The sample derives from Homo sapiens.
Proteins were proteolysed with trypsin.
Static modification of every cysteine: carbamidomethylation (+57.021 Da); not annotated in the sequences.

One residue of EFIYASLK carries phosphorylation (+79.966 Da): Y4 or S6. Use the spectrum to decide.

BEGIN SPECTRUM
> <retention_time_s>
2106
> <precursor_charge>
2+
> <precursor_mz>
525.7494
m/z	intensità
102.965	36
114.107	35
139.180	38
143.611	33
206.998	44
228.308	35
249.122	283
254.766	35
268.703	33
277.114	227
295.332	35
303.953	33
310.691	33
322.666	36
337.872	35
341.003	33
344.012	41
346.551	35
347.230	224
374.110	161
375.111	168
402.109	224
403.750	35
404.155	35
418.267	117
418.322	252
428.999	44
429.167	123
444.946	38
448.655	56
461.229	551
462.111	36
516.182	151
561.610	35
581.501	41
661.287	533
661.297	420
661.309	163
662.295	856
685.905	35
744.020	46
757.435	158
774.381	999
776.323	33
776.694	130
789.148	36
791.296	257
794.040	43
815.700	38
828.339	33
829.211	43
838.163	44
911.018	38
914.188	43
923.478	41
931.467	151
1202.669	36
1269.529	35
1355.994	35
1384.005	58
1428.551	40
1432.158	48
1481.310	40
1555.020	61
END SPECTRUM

Y4 is the modified position, so the peptide reads EFIY(+79.97)ASLK. Compatible with y3 at 347.230 and y4 at 418.267: Y4. Not compatible: S6.

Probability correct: 0.99
Marked peaks:
m/z 249.12: a2
m/z 347.23: y3
m/z 402.11: internal-Y(+79.97)AS
m/z 418.27: y4
m/z 461.23: y7^2
m/z 661.30: y5
m/z 774.38: y6
m/z 791.30: b6